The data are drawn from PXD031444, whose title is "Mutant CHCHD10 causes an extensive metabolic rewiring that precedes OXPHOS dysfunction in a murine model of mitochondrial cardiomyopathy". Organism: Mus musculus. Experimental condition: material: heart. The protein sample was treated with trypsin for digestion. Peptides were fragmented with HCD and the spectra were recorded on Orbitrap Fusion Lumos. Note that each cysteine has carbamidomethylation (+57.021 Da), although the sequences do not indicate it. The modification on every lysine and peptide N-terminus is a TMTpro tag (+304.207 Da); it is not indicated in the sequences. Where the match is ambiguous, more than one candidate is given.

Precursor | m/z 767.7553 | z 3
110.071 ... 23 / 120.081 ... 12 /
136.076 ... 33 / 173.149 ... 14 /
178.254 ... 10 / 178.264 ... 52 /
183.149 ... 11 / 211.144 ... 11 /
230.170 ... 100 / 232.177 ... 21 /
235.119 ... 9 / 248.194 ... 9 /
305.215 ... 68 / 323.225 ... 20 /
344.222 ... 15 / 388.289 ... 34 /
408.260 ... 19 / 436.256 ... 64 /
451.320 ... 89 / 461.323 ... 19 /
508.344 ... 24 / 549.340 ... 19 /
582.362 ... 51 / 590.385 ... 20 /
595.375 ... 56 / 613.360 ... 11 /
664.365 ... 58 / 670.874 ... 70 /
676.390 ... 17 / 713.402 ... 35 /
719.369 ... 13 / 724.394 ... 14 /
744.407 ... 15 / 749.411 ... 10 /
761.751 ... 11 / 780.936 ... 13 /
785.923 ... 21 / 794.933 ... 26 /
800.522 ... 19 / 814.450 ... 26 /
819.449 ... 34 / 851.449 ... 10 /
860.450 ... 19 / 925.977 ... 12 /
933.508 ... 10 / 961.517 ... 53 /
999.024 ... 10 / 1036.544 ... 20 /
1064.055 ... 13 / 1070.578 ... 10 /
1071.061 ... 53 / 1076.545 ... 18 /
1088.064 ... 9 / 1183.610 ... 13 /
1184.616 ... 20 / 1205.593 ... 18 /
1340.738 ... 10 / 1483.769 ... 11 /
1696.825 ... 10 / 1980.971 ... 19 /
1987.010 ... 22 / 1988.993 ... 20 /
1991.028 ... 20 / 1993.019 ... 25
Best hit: MLDKEDFTMMK, 99%
Calculated monoisotopic mass: 2300.2400 Da; Cleavages seen: 10 of 10; Protein's organism: Mus musculus; Observed mass: 2300.244 Da
Fragment annotation:
120.081 → F immonium
305.215 → cleaved tag
408.260 → a1
436.256 → b1
451.320 → y1
549.340 → b2
582.362 → y2
613.360 → b5²⁺
664.365 → b3
670.874 → b6²⁺
713.402 → y3
744.407 → b7²⁺
761.751 → prec-H2O³⁺
785.923 → b8-H2O²⁺
794.933 → b8²⁺
814.450 → y4
819.449 → y8²⁺
851.449 → b9-H2O²⁺
860.450 → b9²⁺
925.977 → b10²⁺
933.508 → y10²⁺
961.517 → y5
1076.545 → y6
1205.593 → y7
1340.738 → b6